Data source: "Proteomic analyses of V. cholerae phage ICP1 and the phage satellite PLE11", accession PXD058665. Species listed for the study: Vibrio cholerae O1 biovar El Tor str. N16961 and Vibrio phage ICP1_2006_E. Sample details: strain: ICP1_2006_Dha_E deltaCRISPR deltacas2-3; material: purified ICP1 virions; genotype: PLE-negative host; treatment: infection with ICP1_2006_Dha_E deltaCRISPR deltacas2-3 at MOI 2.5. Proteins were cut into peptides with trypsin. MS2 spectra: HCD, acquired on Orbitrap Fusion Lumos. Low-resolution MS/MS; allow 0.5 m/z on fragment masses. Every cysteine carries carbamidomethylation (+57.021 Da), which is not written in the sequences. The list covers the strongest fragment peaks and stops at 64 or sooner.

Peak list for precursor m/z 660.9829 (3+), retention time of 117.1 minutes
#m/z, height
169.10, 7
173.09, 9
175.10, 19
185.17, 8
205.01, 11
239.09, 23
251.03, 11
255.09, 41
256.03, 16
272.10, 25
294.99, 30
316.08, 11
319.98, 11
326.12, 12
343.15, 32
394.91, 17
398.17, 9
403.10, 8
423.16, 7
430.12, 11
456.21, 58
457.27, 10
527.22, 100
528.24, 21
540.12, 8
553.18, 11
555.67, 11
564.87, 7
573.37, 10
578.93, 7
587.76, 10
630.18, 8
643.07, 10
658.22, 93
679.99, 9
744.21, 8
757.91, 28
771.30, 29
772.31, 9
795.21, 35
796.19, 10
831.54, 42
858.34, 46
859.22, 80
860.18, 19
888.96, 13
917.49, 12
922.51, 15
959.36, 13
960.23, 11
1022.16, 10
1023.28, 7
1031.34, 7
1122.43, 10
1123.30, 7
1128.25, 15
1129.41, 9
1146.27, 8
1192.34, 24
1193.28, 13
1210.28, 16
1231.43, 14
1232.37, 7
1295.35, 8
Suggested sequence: M[Oxidation]GDFGVVDYTSLMALAPR with a sodium ion in place of a proton (+21.982 Da) (unlocalised)
Conf.: 90%
Runners-up: none
Annotation:
ion	m/z
y1	175.10
y2	272.10
y3	343.15
y4	456.21
y5	527.22
y6	658.22
y7	771.30
y8	858.34
y9	959.36
y10	1122.43
y11^2	630.18
y12^2	679.99
y14^2	757.91
y15^2	831.54
y16^2	888.96
y17^2	917.49
b2	205.01
b3	319.98
b8	859.22
b9	1022.16
b11	1210.28
y2-17	255.09
y3-17	326.12
b11-18	1192.34
b8^2 or y8^2	430.12
y4 13C	457.27
y5 13C	528.24
y7 13C	772.31
b8 13C	860.18
y9 13C	960.23
b9 13C	1023.28
b11-18 13C	1193.28